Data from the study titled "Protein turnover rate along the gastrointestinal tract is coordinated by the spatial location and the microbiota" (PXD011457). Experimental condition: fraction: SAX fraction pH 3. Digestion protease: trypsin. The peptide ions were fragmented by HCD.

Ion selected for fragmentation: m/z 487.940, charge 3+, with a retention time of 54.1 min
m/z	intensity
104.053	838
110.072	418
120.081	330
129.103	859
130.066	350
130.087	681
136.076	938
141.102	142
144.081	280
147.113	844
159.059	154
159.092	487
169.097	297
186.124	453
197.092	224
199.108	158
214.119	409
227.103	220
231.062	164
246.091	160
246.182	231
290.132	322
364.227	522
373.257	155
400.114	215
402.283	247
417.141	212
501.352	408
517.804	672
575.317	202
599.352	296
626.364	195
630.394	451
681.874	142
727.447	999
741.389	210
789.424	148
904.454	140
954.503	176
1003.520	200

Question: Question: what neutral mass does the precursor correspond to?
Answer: That works out to 1460.798 Da: (m/z − 1.00728) × 3.

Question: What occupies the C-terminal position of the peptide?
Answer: Lysine, K.

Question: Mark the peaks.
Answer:
ion	m/z
y1 +K	147.113
y2 +V	246.182
y8^2	517.804
y9^2 +N(deam)	575.317
y11^2 +NV	681.874
b2 +VN	214.119
y1-18	129.103
y1-17	130.087
b2-17	197.092
a2	186.124
Imm-Y	136.076

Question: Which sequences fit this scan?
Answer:
  VNVN(deam)ERLVQYVK | 95%

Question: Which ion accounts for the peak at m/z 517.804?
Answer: The ion y8^2 gives the peak at m/z 517.804; it corresponds to the last 8 residues (ERLVQYVK), charge 2+.

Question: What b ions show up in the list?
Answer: b2.